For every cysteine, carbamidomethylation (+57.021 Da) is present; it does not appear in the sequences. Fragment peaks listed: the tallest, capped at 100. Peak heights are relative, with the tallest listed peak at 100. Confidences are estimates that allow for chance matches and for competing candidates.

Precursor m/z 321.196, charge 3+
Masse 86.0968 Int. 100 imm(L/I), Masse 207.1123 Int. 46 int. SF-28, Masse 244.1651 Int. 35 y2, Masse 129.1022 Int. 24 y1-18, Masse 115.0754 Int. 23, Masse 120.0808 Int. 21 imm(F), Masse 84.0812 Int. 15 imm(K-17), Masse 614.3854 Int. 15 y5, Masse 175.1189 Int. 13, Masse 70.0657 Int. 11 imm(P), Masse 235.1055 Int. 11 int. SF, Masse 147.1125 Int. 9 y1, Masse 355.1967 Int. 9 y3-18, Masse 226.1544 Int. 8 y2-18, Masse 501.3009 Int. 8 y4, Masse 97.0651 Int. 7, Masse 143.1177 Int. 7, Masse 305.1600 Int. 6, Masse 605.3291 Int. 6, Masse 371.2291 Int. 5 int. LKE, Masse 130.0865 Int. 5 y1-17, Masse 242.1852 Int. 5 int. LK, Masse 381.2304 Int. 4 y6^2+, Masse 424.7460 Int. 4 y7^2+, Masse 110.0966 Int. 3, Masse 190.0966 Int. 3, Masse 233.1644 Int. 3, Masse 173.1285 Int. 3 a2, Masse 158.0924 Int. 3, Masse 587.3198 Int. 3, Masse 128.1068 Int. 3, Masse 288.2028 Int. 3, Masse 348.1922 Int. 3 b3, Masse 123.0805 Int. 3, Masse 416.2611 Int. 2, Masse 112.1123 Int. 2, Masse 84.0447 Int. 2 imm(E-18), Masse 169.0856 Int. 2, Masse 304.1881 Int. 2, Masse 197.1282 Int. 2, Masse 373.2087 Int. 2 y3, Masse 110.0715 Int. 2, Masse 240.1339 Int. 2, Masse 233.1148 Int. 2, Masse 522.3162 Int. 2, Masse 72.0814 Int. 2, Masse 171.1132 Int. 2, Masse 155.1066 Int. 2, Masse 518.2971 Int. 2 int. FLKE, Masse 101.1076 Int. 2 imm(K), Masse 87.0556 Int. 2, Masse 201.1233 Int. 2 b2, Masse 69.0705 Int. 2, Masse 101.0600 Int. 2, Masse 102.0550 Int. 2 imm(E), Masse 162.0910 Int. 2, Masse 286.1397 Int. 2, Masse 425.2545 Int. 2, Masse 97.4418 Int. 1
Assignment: LSFLKEPK (prob. 0.99)
Formula: C46H76N10O12
Monoisotopic mass: 960.5644 Da
Explained intensity: 74%
Organism: Mus musculus

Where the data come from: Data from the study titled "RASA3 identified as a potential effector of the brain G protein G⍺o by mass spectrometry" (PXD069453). The sample derives from Mus musculus. Experimental condition: material: whole brain lysate immunoprecipitate; treatment: anti-Gαo IP, GDP; dose: 100 µM nucleotide; extract: gel plug in-gel tryptic digest. enzyme=trypsin. Instrument: Q Exactive Plus; fragmentation: HCD.